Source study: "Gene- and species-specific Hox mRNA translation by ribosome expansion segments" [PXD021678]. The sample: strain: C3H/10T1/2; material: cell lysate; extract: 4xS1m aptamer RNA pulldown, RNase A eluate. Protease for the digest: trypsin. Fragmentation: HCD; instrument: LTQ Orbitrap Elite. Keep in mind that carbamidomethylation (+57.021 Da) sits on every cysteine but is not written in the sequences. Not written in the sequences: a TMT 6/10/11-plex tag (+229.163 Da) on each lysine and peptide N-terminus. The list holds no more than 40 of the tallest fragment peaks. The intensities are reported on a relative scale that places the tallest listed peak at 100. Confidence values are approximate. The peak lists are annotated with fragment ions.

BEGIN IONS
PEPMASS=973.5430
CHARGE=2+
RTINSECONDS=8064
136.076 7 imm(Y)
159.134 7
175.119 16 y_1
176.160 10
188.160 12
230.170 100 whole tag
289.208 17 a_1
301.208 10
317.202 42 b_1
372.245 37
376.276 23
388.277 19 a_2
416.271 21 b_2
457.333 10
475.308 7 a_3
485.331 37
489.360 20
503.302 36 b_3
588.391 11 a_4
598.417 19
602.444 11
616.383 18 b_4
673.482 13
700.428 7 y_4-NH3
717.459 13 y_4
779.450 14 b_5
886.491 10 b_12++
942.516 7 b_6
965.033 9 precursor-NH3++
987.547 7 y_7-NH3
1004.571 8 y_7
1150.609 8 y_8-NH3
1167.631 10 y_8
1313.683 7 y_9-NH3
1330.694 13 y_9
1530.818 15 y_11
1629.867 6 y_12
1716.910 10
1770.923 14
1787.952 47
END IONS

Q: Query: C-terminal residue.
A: That is arginine (R).

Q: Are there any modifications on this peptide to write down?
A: Modifications to report: none.

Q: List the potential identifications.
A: SVSLYYTGEKGQR (firm, 99%)